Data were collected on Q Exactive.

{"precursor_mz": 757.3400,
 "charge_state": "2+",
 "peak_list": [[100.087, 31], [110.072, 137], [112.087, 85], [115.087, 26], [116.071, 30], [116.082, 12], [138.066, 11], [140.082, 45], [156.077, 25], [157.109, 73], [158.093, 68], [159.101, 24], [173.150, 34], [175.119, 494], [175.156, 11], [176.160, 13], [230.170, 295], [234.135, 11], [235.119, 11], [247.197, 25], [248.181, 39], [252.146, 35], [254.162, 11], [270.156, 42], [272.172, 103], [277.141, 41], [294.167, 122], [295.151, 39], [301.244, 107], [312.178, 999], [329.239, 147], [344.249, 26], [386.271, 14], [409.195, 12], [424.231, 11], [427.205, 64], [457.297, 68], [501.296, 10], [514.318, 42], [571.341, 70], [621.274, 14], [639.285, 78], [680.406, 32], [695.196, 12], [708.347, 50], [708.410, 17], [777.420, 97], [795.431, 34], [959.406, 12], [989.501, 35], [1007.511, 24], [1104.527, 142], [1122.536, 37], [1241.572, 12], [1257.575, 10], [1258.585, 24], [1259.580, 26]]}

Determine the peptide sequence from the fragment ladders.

The precursor at m/z 757.3400 with charge 2+ has a neutral mass of 1512.665 Da.

y ions in order from the C-terminus, measured from water plus a proton (19.018):
y1 175.119: +156.101 = R
y2 312.178: +137.059 = H
y3 427.205: +115.027 = D
y5 639.285: +212.080 = a gap that fits D + P (order open)
MH+ exceeds the last y ion by 874.39, corresponding to an unassigned stretch

Beginning at a proton (1.007), read the b ions from the N-terminus:
b1 329.239: +328.232 = V with the terminal +229.16
b2 457.297: +128.058 = Q
b3 514.318: +57.021 = G
b4 571.341: +57.023 = G

Given the precursor mass, the b ion at 571.341 and the y ion at 639.285 break bonds that are 304.05 apart: an unassigned stretch

So far the sequence reads [TMT6plex]-VQGG{304.05}{212.080}DHR, with masses in place of the unread parts.

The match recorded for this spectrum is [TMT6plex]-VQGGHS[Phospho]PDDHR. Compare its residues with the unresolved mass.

304.05 Da is HS[Phospho], whose residues add up to 304.057.
212.080 Da is PD, whose residues add up to 212.080.
Its calculated mass is 1512.667 Da, and the precursor gives 1512.665.

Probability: 99%
Fragment annotation:
312.178  y_2
175.119  y_1
230.170  cleaved tag
329.239  b_1
1104.527  b_9-H3PO4
110.072  imm(H)
294.167  y_2-H2O
301.244  a_1
777.420  b_6-H3PO4
112.087  imm(R-NH3)
639.285  y_5
157.109  y_1-H2O
571.341  b_4
457.297  b_2
158.093  y_1-NH3
427.205  y_3
708.347  p-H3PO4^2
514.318  b_3
295.151  y_2-NH3
989.501  b_8-H3PO4
621.274  y_5-H2O
959.406  y_9-H3PO4
409.195  y_3-H2O